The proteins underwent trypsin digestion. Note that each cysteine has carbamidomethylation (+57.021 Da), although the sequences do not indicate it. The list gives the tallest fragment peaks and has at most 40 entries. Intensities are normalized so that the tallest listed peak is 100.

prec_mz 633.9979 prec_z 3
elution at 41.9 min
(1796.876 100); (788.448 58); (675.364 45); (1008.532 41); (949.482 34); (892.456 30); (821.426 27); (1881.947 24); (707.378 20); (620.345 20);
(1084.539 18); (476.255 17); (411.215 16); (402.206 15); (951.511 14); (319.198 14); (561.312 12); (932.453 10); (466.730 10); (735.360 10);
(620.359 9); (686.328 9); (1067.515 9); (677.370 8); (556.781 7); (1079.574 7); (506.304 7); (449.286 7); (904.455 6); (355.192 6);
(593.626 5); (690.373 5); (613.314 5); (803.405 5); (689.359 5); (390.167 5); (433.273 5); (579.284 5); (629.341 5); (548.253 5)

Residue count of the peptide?
19 residues long.

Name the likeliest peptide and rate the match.
IHVVGGGSNAGYLNELTAK, probability 0.99

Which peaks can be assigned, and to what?
319.198 y3; 675.364 y6; 788.448 y7; 951.511 y8; 476.255 y8^2+; 1008.532 y9; 1079.574 y10; 449.286 b4; 506.304 b5; 620.345 b7; 707.378 b8; 821.426 b9; 411.215 b9^2+; 892.456 b10; 949.482 b11; 556.781 b12^2+; 613.314 b13^2+; 803.405 b9-H2O; 402.206 b9-H2O^2+; 932.453 b11-NH3; 466.730 b11-NH3^2+

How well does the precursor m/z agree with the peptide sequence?
With a calculated m/z of 634.0023, the error comes to -6.9 ppm.